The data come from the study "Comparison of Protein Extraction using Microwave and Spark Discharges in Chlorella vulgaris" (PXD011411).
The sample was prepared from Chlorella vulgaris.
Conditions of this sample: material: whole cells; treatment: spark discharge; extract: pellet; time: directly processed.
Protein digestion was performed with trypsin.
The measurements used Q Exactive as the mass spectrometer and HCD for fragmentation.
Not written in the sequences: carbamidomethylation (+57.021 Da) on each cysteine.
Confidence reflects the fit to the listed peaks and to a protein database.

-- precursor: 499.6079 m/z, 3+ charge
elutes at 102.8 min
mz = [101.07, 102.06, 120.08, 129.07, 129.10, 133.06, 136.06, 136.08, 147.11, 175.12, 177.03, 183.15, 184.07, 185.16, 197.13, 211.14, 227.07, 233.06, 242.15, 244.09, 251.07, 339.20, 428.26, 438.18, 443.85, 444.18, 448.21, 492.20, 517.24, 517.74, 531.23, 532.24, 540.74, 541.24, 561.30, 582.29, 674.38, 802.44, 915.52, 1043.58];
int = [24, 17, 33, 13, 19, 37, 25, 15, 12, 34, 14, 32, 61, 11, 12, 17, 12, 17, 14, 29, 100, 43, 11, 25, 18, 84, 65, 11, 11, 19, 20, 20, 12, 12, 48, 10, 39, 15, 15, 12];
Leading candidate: DQPIQLQLLGSER
Confidence: secure
Mods: none
Formula: C64H109N19O22
Explained intensity: 35%
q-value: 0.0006
Protein: malate dehydrogenase (NADP(+)) (D9Q98_005791, A0A9D4TMM8)
Protein positions: 117-129
Measured neutral mass: 1495.802 Da
Residues the ladder does not order: D1-Q2, P3-I4, G10-E12
Peak identities: 448.21 y4 | 561.30 y5 | 339.20 QPI internal | 674.38 y6 | 175.12 y1 | 244.09 b2 | 101.07 Imm-Q | 102.06 Imm-E | 802.44 y7 | 915.52 y8 | 227.07 b2-NH3 | 1043.58 y9 | 582.29 b5